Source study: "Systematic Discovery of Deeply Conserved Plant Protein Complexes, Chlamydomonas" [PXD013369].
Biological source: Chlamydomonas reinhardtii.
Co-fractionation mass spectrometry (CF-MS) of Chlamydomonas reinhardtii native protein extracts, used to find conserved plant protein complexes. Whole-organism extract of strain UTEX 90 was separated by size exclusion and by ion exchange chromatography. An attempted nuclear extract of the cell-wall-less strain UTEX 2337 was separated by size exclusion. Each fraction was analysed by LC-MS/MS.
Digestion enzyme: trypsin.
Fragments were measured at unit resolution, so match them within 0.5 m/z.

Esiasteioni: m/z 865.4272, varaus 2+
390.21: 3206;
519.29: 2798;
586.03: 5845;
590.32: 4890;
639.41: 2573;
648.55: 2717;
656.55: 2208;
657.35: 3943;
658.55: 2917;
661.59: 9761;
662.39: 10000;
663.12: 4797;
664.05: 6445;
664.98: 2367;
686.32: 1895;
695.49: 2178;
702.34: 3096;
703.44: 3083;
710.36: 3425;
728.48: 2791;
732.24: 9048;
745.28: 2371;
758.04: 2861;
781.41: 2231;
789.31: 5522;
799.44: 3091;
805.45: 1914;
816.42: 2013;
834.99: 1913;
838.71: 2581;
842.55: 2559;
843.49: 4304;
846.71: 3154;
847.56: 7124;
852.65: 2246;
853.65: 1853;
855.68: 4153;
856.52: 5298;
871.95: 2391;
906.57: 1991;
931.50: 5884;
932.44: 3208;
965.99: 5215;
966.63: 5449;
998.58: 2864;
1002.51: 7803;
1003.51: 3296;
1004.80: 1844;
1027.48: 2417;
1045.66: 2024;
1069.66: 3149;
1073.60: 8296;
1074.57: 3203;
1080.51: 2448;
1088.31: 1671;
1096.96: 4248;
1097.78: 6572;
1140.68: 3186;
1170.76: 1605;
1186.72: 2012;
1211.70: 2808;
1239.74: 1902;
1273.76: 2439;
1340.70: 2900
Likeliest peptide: AGEAGASLAAAQAAAEGTGR (0.99)
Molecular formula: C69H116N24O28
Calculated monoisotopic mass: 1728.8391 Da
Share of listed intensity explained: 40%
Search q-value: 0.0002
From protein: GB1/RHD3-type G domain-containing protein (CHLRE_08g384200v5, A0A2K3DIA5)
Protein positions: 538-557
Measured neutral mass: 1728.840 Da
Residues the ladder does not order: A1-A6, A11-Q12, G17-R20
Annotated peaks: 390.21: y4, 519.29: y5, 590.32: y6, 732.24: y8, 931.50: y10, 1002.51: y11, 1073.60: y12, 1186.72: y13, 1273.76: y14, 657.35: b8, 728.48: b9, 799.44: b10, 998.58: b12, 1069.66: b13, 1140.68: b14, 1211.70: b15, 1340.70: b16, 639.41: b8-H2O, 710.36: b9-H2O, 781.41: b10-H2O, 856.52: precursor-H2O++, 932.44: y10 13C, 1003.51: y11 13C, 1074.57: y12 13C